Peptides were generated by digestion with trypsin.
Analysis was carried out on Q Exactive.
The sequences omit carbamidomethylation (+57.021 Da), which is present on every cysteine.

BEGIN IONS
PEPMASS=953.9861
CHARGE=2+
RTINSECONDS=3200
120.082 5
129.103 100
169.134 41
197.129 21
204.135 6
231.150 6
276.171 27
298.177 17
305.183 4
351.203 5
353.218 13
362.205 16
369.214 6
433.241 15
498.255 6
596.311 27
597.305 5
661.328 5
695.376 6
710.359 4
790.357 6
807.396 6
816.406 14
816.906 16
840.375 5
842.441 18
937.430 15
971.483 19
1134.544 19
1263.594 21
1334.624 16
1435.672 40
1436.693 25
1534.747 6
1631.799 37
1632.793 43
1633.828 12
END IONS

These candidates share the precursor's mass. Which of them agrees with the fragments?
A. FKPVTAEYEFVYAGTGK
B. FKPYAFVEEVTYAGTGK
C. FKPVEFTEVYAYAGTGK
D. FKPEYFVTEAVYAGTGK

Candidate A, FKPVTAEYEFVYAGTGK. Matched b and y ions per candidate: 16 for A, 9 for B, 10 for C and 10 for D.

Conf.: 99%
Marked peaks: y2 (204.135); y3 (305.183); y4 (362.205); y5 (433.241); y6 (596.311); y7 (695.376); y8 (842.441); y9 (971.483); y10 (1134.544); y11 (1263.594); y12 (1334.624); y13 (1435.672); y14 (1534.747); y15 (1631.799); y15^2 (816.406); b2 (276.171); y1-H2O (129.103); y15-H2O^2 (807.396); int PV-CO (169.134); int PV (197.129); int PVT (298.177); int PVTA (369.214); int PVTAE (498.255); immonium F (120.082); y15^2 iso1 (816.906); y15 iso1 (1632.793)